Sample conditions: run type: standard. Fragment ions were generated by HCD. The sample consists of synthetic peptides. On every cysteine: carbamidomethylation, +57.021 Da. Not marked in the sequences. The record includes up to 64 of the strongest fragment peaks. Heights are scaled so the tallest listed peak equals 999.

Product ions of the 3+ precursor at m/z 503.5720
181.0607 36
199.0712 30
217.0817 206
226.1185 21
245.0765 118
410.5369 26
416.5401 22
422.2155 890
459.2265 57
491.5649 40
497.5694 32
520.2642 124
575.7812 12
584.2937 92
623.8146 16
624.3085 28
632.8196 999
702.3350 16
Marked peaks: a2 217.0817 | int PQ 226.1185 | b2 245.0765 | y10+++ 422.2155 | parent-H2O+++ 497.5694 | y8++ 520.2642 | y9-NH3++ 575.7812 | y9++ 584.2937 | y10-NH3++ 624.3085 | y10++ 632.8196
Putative IDs:
* DEPQGGHRFYFR	0.90
Calculated monoisotopic mass: 1507.6957 Da
Precursor mass error: -1.0 ppm
Matched intensity: 91%
Measured neutral mass: 1507.694 Da
Order taken from the database: D1-E2, G5-R12